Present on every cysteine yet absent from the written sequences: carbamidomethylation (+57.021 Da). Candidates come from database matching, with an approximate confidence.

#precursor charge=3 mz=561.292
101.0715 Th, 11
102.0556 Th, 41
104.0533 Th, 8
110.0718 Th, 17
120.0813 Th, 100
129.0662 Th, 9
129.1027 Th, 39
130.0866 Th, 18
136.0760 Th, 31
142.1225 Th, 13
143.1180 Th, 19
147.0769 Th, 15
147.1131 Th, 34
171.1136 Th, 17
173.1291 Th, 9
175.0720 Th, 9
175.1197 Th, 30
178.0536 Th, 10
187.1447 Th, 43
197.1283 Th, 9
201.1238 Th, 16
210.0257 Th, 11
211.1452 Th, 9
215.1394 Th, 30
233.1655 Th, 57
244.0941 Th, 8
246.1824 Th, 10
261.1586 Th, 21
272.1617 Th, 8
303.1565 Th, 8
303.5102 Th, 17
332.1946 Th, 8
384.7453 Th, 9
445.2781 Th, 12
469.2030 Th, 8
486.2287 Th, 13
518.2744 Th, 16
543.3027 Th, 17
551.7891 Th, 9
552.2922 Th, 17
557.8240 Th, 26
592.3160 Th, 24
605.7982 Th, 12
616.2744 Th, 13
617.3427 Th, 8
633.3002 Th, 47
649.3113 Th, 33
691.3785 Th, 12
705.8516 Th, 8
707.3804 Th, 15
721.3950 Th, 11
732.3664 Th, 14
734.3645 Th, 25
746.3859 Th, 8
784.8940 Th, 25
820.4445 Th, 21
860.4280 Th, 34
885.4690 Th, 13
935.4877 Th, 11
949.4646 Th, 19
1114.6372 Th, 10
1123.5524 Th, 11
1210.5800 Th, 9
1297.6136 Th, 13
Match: ITGLASGM[Oxidation]DIDSMVKK - probable
Calculated monoisotopic mass: 1680.8426 Da
Intensity explained: 26%
Bonds covered: 7 of 15
Protein: Flagellar hook-associated protein 2 (fliD, A0ABT6TU16)
Location: 5-20
Neutral mass: 1680.854 Da
Residues whose order the peaks leave open: A5-M8, D9-I10, D11-K15
Fragment annotation: immonium M = 104.0533; y1-H2O = 129.1027; y1-NH3 = 130.0866; y1 = 147.1131; a2 = 187.1447; b2-H2O = 197.1283; b2 = 215.1394; b3 = 272.1617; y12²⁺ = 649.3113; y13²⁺ = 705.8516; y6 = 707.3804; y14²⁺ = 734.3645; y15²⁺ = 784.8940; y8 = 935.4877; y12 = 1297.6136
Apparently also in the isolation window: KQDNFVEEVM[Oxidation]AQVK [z=3] - y2 = 246.1824; y4 = 445.2781; b4 = 486.2287; y5 = 592.3160; b5 = 633.3002; y6 = 691.3785; b6 = 732.3664; y8 = 949.4646

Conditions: This one is from Cohnella sp. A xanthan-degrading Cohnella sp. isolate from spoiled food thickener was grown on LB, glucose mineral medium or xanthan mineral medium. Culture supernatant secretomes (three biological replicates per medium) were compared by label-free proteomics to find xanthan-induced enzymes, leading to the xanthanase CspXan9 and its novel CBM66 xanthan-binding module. Digestion protease: trypsin. Instrument = Q Exactive HF; fragmentation = HCD.